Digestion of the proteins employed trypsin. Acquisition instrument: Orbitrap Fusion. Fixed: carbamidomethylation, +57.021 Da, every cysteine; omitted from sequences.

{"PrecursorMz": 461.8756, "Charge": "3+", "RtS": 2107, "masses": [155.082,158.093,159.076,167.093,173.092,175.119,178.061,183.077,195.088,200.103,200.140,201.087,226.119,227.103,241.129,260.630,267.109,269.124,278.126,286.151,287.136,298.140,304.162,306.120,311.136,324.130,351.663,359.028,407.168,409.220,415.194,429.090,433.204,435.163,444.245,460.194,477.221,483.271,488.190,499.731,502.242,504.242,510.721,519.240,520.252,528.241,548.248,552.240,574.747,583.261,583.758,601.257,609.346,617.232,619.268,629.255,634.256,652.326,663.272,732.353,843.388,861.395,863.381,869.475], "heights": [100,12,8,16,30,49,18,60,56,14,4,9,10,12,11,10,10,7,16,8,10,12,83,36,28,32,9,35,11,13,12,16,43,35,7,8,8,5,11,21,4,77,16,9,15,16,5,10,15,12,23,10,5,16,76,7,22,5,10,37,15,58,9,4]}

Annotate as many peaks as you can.
- 158.093: y1-NH3
- 167.093: int GH-CO
- 173.092: a2
- 175.119: y1
- 183.077: b2-H2O
- 195.088: int GH
- 200.103: int AQ
- 201.087: b2
- 267.109: int HE
- 286.151: y2-H2O
- 287.136: y2-NH3
- 304.162: y2
- 306.120: int GHE-H2O
- 311.136: b3-H2O
- 324.130: int GHE
- 415.194: y3-H2O
- 433.204: y3
- 499.731: y8++
- 504.242: y4
- 519.240: y9-H2O++
- 528.241: y9++
- 583.261: y10-H2O++
- 583.758: y10-NH3++
- 601.257: y5-H2O
- 619.268: y5
- 634.256: b6-H2O
- 732.353: y6
- 843.388: y7-H2O
- 861.395: y7

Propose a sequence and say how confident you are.
- EAQGHEIDAEER [firm]

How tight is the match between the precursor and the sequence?
Calc. m/z 461.8760, error -0.9 ppm.